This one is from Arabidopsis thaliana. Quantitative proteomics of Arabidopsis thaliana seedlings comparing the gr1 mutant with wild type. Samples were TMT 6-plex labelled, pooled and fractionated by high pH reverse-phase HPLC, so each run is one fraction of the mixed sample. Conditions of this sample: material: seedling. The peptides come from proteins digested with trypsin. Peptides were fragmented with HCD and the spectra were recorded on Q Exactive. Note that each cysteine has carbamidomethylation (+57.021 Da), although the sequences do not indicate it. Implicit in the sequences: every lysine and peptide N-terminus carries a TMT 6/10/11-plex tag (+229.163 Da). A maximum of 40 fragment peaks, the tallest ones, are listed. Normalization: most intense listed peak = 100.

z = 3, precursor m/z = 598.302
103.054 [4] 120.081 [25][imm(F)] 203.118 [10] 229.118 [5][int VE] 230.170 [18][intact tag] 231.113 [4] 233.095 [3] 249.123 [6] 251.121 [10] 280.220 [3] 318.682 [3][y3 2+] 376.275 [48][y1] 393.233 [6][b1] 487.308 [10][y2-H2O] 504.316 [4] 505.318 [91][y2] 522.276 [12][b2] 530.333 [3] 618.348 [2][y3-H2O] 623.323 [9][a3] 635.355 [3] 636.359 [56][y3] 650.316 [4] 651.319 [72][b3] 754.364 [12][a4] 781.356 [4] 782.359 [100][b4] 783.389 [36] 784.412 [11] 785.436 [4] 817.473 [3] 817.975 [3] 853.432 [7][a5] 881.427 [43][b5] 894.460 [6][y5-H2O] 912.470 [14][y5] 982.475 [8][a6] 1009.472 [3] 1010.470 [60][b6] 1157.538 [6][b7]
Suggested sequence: YEEMVEFMEK [99%]
Modifications: only the fixed ones
Formula: C75[13C]8H127N13[15N]2O24S2
Theoretical neutral mass: 1791.8829 Da
Explained intensity: 84%
Backbone bonds with an ion: 9 of 9
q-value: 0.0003
Measured neutral mass: 1791.884 Da
Order taken from the database: none